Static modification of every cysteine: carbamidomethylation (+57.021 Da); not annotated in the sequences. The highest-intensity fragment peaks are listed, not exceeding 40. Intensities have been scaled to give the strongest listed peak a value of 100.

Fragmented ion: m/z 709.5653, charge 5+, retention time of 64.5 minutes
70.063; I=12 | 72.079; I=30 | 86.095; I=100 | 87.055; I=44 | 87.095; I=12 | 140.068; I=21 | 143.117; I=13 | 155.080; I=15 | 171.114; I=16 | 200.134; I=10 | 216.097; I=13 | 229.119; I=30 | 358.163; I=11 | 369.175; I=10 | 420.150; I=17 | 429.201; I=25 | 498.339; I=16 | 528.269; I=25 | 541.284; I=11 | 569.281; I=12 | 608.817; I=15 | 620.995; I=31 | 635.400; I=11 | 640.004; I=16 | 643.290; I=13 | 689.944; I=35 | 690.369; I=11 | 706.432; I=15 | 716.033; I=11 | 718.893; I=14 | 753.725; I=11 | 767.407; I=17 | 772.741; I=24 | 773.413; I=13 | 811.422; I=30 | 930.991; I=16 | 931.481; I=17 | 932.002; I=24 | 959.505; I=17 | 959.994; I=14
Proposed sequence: VEEAVDADATNIGLNNGPAAGQEVEHVHAHIIPR, 0.90
Molecular formula: C151H239N47O52 | Share of listed intensity explained: 71% | Cleavages seen: 15 of 33 | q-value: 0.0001 | Organism: Haloferax mediterranei | Observed mass: 3542.790 Da
Matched peaks: 86.10 Imm-L/I, 87.06 Imm-N, 621.00 y17^3+, 229.12 b2, 811.42 y14^2+, 72.08 Imm-V, 429.20 b4, 528.27 b5, 772.74 y22^3+, 959.51 y18^2+, 171.11 AV internal, 930.99 y17^2+, 640.00 y18^3+, 498.34 y4, 155.08 GP internal, 706.43 y6, 718.89 y12^2+, 143.12 AV-CO internal, 643.29 b6, 216.10 TN internal, 70.06 Imm-P, 358.16 b3, 541.28 y14^3+, 753.73 y21^3+, 716.03 y20^3+, 635.40 y5

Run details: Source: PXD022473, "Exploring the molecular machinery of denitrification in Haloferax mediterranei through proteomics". Taxon: Haloferax mediterranei ATCC 33500. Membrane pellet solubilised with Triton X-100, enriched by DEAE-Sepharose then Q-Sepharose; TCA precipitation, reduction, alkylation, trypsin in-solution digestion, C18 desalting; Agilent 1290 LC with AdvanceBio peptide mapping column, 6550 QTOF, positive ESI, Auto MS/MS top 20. The sample: strain: R-4 (ATCC 33500); material: membrane fraction (detergent micelles); genotype: wild type; treatment: anaerobic with 50 mM nitrate (denitrifying); time: 6 days anaerobic incubation; medium: 20% salt water with 0.5% yeast extract; extract: Triton X-100 solubilised membrane proteins; method: reversed-phase peptide LC, positive ESI QTOF, Auto MS/MS. The peptides come from proteins digested with trypsin. Ion dissociation was performed by CID.